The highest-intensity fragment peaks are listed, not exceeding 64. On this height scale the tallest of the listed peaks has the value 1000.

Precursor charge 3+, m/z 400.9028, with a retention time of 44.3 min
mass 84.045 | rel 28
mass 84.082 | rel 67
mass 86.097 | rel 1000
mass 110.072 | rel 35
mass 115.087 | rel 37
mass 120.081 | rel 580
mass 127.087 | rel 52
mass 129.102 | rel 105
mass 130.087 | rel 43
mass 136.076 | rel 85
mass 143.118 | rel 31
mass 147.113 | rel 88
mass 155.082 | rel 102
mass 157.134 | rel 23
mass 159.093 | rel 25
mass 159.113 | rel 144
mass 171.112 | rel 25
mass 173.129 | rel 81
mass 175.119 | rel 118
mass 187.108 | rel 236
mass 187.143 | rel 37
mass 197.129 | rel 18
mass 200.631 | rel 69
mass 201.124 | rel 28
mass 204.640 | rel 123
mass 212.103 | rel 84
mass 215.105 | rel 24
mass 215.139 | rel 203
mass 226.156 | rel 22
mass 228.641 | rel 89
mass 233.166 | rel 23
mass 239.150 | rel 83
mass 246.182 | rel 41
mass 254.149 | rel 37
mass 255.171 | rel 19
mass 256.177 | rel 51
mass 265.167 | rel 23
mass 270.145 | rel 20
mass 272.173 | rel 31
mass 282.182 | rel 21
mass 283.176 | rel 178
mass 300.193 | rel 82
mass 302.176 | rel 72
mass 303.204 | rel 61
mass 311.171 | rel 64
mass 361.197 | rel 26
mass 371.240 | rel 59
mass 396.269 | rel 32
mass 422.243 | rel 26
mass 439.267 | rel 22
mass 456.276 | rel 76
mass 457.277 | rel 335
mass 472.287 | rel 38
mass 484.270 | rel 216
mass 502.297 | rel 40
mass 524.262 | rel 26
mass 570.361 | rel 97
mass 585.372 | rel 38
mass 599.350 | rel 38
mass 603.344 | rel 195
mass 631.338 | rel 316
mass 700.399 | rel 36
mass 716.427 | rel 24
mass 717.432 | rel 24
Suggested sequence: VRPMFIGPGVK
Assignment confidence: 99%
Monoisotopic mass: 1199.6849 Da
Mass error: +1.4 ppm
Explained intensity: 64%
Backbone bonds with an ion: 8 of 10
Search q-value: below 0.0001
Taxon: Myxococcus xanthus
Order not shown by the fragments: V1-R2, P3-M4
Fragment ions: 86.10: immonium L/I, 120.08: b2-NH3^2+, 457.28: y5, 631.34: b5, 484.27: b4, 603.34: a5, 129.10: y1-H2O, 155.08: internal GP, 570.36: y6, 147.11: y1, 212.10: internal GPG, 239.15: b2-NH3, 456.28: a4, 200.63: y4^2+, 84.08: immonium K-NH3, 311.17: internal GPGV, 303.20: y3, 127.09: internal GP-CO, 256.18: b2, 130.09: y1-NH3, 246.18: y2, 254.15: internal PGV, 700.40: y7-NH3, 143.12: internal IG-CO, 171.11: internal IG, 717.43: y7

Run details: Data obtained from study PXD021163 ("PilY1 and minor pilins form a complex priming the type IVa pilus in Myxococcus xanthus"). Sample origin: Myxococcus xanthus DK 1622. Sample conditions: strain: DK1622 derivative. The protease used was trypsin. Source instrument: Q Exactive.